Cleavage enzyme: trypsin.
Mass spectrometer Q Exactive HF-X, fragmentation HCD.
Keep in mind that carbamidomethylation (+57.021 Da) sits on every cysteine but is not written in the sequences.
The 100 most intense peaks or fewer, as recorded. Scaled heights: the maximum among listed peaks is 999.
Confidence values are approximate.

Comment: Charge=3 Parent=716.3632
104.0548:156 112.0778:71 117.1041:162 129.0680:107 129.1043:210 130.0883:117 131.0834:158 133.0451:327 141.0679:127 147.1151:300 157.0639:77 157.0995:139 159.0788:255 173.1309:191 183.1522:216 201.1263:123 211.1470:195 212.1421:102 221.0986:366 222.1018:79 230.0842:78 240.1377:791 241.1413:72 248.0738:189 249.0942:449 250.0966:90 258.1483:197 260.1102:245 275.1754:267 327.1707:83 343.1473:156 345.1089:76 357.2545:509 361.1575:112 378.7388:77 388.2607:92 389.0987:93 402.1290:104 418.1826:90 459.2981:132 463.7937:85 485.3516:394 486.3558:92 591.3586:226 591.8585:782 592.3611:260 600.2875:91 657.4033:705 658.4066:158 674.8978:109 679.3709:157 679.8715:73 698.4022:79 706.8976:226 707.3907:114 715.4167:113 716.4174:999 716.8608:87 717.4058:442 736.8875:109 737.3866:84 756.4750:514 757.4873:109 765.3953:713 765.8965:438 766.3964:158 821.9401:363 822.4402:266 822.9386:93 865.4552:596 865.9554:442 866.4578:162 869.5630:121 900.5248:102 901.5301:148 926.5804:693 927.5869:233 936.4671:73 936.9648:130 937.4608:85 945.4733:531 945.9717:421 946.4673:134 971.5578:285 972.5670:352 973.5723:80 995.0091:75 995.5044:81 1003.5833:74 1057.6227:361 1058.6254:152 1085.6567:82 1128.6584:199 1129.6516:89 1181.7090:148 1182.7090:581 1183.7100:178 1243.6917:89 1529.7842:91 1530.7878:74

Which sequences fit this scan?
GTVCSLGDNDAMGLVGDKPLK
Match confidence: 99%

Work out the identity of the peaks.
- b3-H2O, 240.1377
- y15++, 765.3953
- y6, 657.4033
- y9, 926.5804
- y17++, 865.4552
- y18++, 945.4733
- y7, 756.4750
- y3, 357.2545
- y17++ isotope, 865.9554
- y15++ isotope, 765.8965
- y18++ isotope, 945.9717
- y4, 485.3516
- y16++, 821.9401
- y10, 1057.6227
- immonium C(cam), 133.0451
- y1, 147.1151
- y16++ isotope, 822.4402
- b2, 159.0788
- internal VC, 260.1102
- y9 isotope, 927.5869
- internal PL-CO, 183.1522
- y1-H2O, 129.1043
- y11, 1128.6584
- b3, 258.1483
- internal PL, 211.1470
- internal TV-CO, 173.1309
- internal CS, 248.0738
- y17++ 2nd isotope, 866.4578
- a2, 131.0834
- y15++ 2nd isotope, 766.3964
- y6 isotope, 658.4066
- y13++, 679.3709
- immonium M, 104.0548
- internal TVC-H2O, 343.1473
- y10 isotope, 1058.6254
- internal VG, 157.0995
- y18++ 2nd isotope, 946.4673
- y18-NH3++, 936.9648
- b2-H2O, 141.0679
- internal TV, 201.1263
- y8, 869.5630
- y1-NH3, 130.0883
- internal TVC, 361.1575
- y14++, 736.8875
- internal GDND, 402.1290
- y16++ 2nd isotope, 822.9386
- y4 isotope, 486.3558
- b6-H2O, 600.2875
- y15, 1529.7842
- b4, 418.1826
- y12, 1243.6917
- y9++, 463.7937
- y18-NH3++ isotope, 937.4608
- y14++ isotope, 737.3866
- y19++ isotope, 995.5044
- y7++, 378.7388
- internal DND, 345.1089
- y19++, 995.0091
- y15 isotope, 1530.7878
- y13++ isotope, 679.8715
- y18-H2O++, 936.4671
- b3-H2O isotope, 241.1413
Looks chimeric with: M(+15.99)TPLAEQALALQK (2+), giving b2 249.0942, y2 275.1754, y3 388.2607, y4 459.2981, y8 900.5248, y11 1181.7090